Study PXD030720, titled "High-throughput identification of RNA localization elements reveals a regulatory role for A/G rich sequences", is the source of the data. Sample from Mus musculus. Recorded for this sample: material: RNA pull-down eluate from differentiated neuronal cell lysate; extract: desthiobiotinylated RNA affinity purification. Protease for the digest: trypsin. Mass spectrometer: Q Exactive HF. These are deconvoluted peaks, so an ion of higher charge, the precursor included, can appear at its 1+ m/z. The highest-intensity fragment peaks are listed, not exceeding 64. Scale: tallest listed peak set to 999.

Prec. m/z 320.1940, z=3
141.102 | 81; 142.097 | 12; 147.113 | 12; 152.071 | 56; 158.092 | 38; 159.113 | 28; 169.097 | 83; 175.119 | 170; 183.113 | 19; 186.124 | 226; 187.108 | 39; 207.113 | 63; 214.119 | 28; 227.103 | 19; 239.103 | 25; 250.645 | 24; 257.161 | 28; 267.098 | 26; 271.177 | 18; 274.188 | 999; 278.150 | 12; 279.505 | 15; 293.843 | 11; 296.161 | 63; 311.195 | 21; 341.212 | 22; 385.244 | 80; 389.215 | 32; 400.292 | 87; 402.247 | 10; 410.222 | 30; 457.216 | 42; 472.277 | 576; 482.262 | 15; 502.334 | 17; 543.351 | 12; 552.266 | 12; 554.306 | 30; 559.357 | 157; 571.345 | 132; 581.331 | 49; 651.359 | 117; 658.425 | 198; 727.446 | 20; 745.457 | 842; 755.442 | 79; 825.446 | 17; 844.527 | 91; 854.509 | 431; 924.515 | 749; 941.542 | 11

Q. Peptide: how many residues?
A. It has 8 residues.

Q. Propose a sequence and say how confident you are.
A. NVSVK[+42.0470]DVR
Match confidence: 90%
Alternative assignments: -

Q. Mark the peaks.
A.
y1-NH3+ 158.09
int VS-CO 159.11
int VS-H2O 169.10
y1+ 175.12
a2+ 186.12
int VS 187.11
b2+ 214.12
y2-NH3+ 257.16
y4-H2O++ 271.18
y2+ 274.19
int VK[+42.0470]D 385.24
y3+ 389.22
int SVK[+42.0470]D 472.28
y4+ 559.36
y5+ 658.43
y6-H2O+ 727.45
y6+ 745.46
y7+ 844.53

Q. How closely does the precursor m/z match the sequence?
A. Error in ppm: -0.6 (calculated m/z 320.1942).

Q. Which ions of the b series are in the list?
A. b2.

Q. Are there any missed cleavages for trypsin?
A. No missed cleavages.